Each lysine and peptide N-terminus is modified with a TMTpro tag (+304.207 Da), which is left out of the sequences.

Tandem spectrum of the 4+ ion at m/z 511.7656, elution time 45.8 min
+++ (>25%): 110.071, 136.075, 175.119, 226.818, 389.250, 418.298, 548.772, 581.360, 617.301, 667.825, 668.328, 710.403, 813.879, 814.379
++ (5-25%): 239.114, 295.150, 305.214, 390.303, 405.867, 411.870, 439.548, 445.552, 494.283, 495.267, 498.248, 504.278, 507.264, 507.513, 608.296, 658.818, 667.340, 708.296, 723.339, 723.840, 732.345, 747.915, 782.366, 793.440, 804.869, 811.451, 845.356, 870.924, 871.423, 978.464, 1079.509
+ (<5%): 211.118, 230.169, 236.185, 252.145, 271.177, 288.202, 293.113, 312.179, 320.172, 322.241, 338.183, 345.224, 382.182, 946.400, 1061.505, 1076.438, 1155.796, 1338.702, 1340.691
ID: IYETHTGRDYDTLR (confident)
Molecular formula: C83[13C]7H139N23[15N]2O29
Precursor mass error: -0.6 ppm
Intensity explained: 83%
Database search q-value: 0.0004
Species: Bdellovibrio bacteriovorus
Observed mass: 2043.033 Da
What each peak is: 110.071 immonium H, 136.075 immonium Y, 175.119 y1, 211.118 int(TH-CO), 239.114 int(TH), 271.177 y2-NH3, 288.202 y2, 293.113 int(YE), 305.214 tag ion, 389.250 y3, 390.303 a1, 411.870 y10(3+), 418.298 b1, 445.552 y11(3+), 498.248 y8(2+), 504.278 y4, 507.264 prec-H2O(4+), 507.513 prec-NH3(4+), 548.772 y9(2+), 581.360 b2, 608.296 y10-H2O(2+), 617.301 y10(2+), 658.818 y11-H2O(2+), 667.340 y5, 667.825 y11(2+), 668.328 y11(2+) M+1, 710.403 b3, 723.339 y12-H2O(2+), 732.345 y12(2+), 782.366 y6, 793.440 b4-H2O, 804.869 y13-H2O(2+), 811.451 b4, 813.879 y13(2+), 814.379 y13(2+) M+1, 978.464 y8-NH3, 1079.509 y9-NH3

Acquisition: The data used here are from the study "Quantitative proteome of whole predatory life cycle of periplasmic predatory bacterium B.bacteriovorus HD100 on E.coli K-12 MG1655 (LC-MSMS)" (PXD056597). Species sampled: Bdellovibrio bacteriovorus HD100. Experimental condition: strain: HD100 and K-12 MG1655; material: cell pellet; genotype: wild type; medium: Ca/HEPES buffer. Digestion: trypsin. Analysis was carried out on Orbitrap Fusion Lumos.